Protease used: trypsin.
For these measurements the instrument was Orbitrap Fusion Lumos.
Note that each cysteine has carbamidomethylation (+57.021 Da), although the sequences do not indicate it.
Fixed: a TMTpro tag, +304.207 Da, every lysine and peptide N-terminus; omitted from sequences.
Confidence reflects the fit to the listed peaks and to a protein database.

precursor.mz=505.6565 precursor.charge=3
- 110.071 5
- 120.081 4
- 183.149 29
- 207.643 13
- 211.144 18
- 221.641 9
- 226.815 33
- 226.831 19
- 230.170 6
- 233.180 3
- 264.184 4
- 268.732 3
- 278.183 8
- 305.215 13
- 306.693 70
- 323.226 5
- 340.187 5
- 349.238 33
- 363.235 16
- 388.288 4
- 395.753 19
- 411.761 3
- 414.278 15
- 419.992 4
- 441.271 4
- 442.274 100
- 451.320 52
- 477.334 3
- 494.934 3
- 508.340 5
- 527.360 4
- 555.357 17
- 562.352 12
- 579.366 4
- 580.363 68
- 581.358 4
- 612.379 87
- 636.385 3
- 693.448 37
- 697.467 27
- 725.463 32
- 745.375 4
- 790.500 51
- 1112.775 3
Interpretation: HIGIPLEK, probability 99%
Mods: only the fixed ones
Elemental formula: C58[13C]14H121N13[15N]4O17
Precursor mass error: -0.0 ppm
Matched intensity: 81%
Bond coverage: 7 of 7
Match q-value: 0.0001
Neutral mass: 1513.948 Da
Residues whose order the peaks leave open: none
Ions assigned: [(451.320, "y1"), (580.363, "y2"), (693.448, "y3"), (790.500, "y4"), (395.753, "y4^2+"), (442.274, "b1"), (221.641, "b1^2+"), (555.357, "b2"), (278.183, "b2^2+"), (612.379, "b3"), (306.693, "b3^2+"), (725.463, "b4"), (363.235, "b4^2+"), (411.761, "b5^2+"), (562.352, "y2-H2O"), (414.278, "a1"), (527.360, "a2"), (697.467, "a4"), (183.149, "internal IP-CO"), (211.144, "internal IP"), (340.187, "internal PLE"), (110.071, "H immonium"), (305.215, "intact tag")]